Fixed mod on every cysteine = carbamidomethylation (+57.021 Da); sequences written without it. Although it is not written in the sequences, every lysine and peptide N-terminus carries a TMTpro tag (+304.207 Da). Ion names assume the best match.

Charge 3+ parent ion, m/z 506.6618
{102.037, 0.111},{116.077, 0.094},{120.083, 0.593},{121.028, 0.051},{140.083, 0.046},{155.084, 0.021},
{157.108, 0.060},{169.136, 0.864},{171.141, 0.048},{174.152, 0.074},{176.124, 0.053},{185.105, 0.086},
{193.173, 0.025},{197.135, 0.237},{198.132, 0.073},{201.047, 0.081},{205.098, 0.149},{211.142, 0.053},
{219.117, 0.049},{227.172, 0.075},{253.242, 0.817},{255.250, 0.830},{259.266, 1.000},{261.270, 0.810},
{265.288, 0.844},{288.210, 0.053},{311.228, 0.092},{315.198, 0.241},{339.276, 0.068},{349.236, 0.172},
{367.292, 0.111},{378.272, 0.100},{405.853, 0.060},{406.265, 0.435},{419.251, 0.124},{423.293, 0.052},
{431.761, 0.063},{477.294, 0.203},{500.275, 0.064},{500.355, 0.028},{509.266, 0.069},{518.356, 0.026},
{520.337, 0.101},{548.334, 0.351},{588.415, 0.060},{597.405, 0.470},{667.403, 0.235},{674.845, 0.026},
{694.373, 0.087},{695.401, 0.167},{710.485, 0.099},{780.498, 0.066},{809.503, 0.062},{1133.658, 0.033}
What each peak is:
mz,ion
500.355,y4
597.405,y5
710.485,y6
406.265,b1
477.294,b2
548.334,b3
695.401,b4
157.108,y1-H2O
378.272,a1
520.337,a3
667.403,a4
423.293,int. LLPV
120.083,imm F
Shortlist: {"TAAFLLPVIIR": "99%"}
Formula: C67[13C]7H125N15[15N]2O16; Calculated monoisotopic mass: 1516.9666 Da; Precursor error: -2.0 ppm; Share of listed intensity explained: 27%; Cleavages seen: 7 of 10; Species: Cricetulus griseus; Measured neutral mass: 1516.964 Da; Order not fixed by the main ion series: V8-R11

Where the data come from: organism=Cricetulus griseus. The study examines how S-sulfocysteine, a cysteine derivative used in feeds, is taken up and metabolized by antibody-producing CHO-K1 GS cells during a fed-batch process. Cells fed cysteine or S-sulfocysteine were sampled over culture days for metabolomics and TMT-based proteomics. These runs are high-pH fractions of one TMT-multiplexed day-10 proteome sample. Recorded for this sample: run type: fraction series; strain: CHO-K1 GS; material: cells; extract: tryptic peptides, high pH reversed-phase fraction; fraction: fraction 4. The protease here was trypsin. Measurements were performed with timsTOF Pro as the instrument.